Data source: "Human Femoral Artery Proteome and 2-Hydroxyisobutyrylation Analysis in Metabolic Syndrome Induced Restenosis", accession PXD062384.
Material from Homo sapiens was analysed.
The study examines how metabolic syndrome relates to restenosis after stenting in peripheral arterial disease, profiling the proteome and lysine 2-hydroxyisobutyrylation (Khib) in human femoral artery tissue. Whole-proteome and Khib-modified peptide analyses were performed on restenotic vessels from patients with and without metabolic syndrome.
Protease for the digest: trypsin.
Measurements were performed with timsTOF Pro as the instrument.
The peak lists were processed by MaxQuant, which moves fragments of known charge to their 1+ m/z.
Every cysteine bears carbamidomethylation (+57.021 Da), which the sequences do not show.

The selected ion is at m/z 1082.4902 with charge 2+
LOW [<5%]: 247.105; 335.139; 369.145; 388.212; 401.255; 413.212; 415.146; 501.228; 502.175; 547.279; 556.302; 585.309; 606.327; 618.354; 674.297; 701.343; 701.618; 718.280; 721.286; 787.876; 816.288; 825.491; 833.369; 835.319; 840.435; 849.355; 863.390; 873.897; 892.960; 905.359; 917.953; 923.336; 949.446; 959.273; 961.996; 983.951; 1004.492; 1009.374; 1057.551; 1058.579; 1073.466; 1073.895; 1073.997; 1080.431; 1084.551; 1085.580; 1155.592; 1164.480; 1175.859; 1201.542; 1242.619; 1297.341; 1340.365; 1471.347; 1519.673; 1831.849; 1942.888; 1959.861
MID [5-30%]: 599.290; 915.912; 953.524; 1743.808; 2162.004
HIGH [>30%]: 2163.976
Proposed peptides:
- GFESPSDN(deam)SSAMLLQWHEK - probable, 90%
Mods: deamidation on N8
Monoisotopic mass: 2162.9579 Da
Mass error: +3.7 ppm
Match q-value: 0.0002
Protein match: Actin-related protein 2/3 complex subunit 5 (ARPC5, O15511)
Organism: Homo sapiens
Measured neutral mass: 2162.966 Da
Order not shown by the fragments: G1-F2, P5-N8, L14-Q15, H17-K19
Annotation:
| m/z | ion |
|---|---|
| 413.212 | y3 |
| 599.290 | y4 |
| 840.435 | y6 |
| 953.524 | y7 |
| 1084.551 | y8 |
| 1155.592 | y9 |
| 1242.619 | y10 |
| 1743.808 | y15 |
| 915.912 | y16(2+) |
| 1959.861 | y17 |
| 835.319 | b8 |
| 1009.374 | b10 |
| 863.390 | y15-H2O(2+) |
| 1073.466 | prec-H2O(2+) |
| 415.146 | internal PSDN(deam) |
| 502.175 | internal PSDN(deam)S |